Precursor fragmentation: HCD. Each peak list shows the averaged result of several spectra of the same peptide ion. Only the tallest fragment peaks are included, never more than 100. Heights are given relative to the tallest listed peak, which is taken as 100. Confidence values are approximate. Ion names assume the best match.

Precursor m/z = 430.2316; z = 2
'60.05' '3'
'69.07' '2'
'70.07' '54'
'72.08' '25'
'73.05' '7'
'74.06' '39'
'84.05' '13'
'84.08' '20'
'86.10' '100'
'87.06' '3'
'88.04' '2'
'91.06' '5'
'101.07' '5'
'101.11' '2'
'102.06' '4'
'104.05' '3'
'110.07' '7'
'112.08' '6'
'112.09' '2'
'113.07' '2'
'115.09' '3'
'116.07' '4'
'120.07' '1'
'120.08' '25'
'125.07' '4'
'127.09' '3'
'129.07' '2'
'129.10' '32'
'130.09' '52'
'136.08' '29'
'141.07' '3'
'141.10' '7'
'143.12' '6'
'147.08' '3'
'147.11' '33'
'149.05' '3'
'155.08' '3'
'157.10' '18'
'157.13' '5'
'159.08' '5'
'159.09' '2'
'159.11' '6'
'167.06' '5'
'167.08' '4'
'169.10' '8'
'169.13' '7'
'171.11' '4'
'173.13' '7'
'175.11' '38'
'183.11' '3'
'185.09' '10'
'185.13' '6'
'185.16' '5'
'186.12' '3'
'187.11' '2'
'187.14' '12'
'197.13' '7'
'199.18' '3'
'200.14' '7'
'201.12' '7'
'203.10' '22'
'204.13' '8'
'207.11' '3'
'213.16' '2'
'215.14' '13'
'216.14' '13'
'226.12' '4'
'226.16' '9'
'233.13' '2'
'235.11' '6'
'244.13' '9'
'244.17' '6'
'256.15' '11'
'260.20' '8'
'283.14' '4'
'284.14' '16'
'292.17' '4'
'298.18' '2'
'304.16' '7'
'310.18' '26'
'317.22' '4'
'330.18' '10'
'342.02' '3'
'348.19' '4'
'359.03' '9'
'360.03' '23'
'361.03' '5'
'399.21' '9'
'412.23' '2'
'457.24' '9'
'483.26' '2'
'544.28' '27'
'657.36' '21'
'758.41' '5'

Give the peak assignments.
147.11 (y1 +K), 310.18 (y2 +Y), 457.24 (y3 +F), 544.28 (y4 +S), 657.36 (y5 +I), 758.41 (y6 +T), 203.10 (b2 +TT), 129.10 (y1-18), 130.09 (y1-17), 292.17 (y2-18), 185.09 (b2-18), 298.18 (b3-18), 74.06 (a1), 175.11 (a2), 173.13 (int IS-28), 183.11 (int IS-18), 187.14 (int TI-28), 197.13 (int TI-18), 201.12 (int IS), 207.11 (int SF-28), 215.14 (int TI), 235.11 (int SF), 330.18 (int ISF-18), 348.19 (int ISF), 60.05 (immonium S), 84.08 (immonium K-17), 86.10 (immonium L/I), 101.11 (immonium K), 120.08 (immonium F), 136.08 (immonium Y)

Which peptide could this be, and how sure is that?
TTISFYK [firm]

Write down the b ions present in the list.
b2.

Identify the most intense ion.
The annotation at m/z 86.10 is immonium L/I, which stands for the immonium ion of leucine or isoleucine.